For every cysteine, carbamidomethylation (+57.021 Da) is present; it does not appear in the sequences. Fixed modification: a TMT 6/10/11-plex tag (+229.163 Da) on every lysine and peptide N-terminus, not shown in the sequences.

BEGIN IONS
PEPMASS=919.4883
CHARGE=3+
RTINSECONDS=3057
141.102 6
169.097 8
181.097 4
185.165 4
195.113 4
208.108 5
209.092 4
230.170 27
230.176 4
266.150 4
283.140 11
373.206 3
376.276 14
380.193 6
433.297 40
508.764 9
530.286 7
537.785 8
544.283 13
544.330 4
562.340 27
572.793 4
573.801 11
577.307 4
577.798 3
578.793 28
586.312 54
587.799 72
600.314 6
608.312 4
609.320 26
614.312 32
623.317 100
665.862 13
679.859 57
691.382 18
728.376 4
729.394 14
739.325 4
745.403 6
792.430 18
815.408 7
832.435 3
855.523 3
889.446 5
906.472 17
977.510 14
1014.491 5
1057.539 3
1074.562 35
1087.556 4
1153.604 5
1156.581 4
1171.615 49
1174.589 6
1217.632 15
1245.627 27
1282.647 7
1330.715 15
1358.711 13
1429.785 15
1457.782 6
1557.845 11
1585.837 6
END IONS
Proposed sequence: ERTESPSASALVQPPANTEEGK, probability 99%
Modified residues: only the fixed ones
Precursor error: +1.3 ppm
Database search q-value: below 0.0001
Protein: Cordon-bleu protein-like 1 (COBLL1, Q53SF7)
Residues: 1002-1023
Protein's organism: Homo sapiens
Measured neutral mass: 2755.443 Da
Residues whose order the peaks leave open: E1-E4, P6-S7
Peak labels: 141.102 (int. PA-CO), 169.097 (int. PA), 195.113 (int. PP), 230.170 (whole tag), 266.150 (int. PPA), 283.140 (int. PAN), 373.206 (b4^2), 376.276 (y1), 380.193 (int. PPAN), 433.297 (y2), 508.764 (b7^2), 537.785 (y8^2), 544.283 (b8^2), 544.330 (y3-H2O), 562.340 (y3), 577.307 (y9-H2O^2), 577.798 (y9-NH3^2), 578.793 (b9-H2O^2), 586.312 (y9^2), 587.799 (b9^2), 614.312 (b10-H2O^2), 623.317 (b10^2), 679.859 (b11^2), 691.382 (y4), 728.376 (b4-NH3), 729.394 (b12^2), 745.403 (b4), 792.430 (y5), 815.408 (b5-NH3), 832.435 (b5), 889.446 (y6-NH3), 906.472 (y6), 977.510 (y7), 1057.539 (y8-NH3), 1074.562 (y8), 1087.556 (b8), 1153.604 (y9-H2O), 1156.581 (b9-H2O), 1171.615 (y9), 1174.589 (b9), 1217.632 (a10), 1245.627 (b10), 1282.647 (y10-NH3), 1330.715 (a11), 1358.711 (b11), 1429.785 (a12), 1457.782 (b12), 1557.845 (a13), 1585.837 (b13)

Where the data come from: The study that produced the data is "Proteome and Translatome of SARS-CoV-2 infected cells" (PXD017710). The material is from Homo sapiens. Experimental condition: run type: fraction series; material: cells; fraction: 2. The digestion used trypsin. Instrument: Q Exactive HF (fragmentation by HCD).